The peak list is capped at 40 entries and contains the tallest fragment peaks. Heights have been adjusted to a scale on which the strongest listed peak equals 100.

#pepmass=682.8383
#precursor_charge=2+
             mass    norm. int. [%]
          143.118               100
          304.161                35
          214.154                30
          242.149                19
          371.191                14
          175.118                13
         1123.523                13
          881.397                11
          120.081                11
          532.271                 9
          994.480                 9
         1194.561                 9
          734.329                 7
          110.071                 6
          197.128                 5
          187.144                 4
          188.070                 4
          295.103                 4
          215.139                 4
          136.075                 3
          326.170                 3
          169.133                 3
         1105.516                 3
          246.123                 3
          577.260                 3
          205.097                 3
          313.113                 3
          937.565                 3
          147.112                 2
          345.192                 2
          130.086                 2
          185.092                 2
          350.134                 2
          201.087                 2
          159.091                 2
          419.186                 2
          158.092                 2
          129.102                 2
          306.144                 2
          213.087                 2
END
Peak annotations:
y1+ +R: 175.118
y2+ +E: 304.161
y3+ +D: 419.186
y4+ +L: 532.271
y6+ +SD: 734.329
y7+ +F: 881.397
y8+ +L: 994.480
y9+ +E: 1123.523
y10+ +A: 1194.561
b2+ +(cam)-IA: 242.149
b3+ +E: 371.191
y1-NH3+: 158.092
y9-H2O+: 1105.516
a1+: 143.118
a2+: 214.154
int. AE: 201.087
int. FSD: 350.134
imm. F: 120.081
First choice: (cam)-IAELFSDLDER
Posterior probability: 0.85
Runners-up: other, 0.15
Elemental formula: C59H93N15O22 | Monoisotopic mass: 1363.6620 Da | Matched intensity: 81% | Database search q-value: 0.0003 | From protein: Serine (or cysteine) proteinase inhibitor, clade A, member 3C (Serpina3c, A0A0G2JSK1) | Position in protein: 188-198 | Organism: Rattus norvegicus | Order taken from the database: S6-D7

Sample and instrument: The material is from Rattus norvegicus. Sample details: method: nanoLC-MS/MS, data-dependent acquisition, label-free. Digestion of the proteins employed trypsin.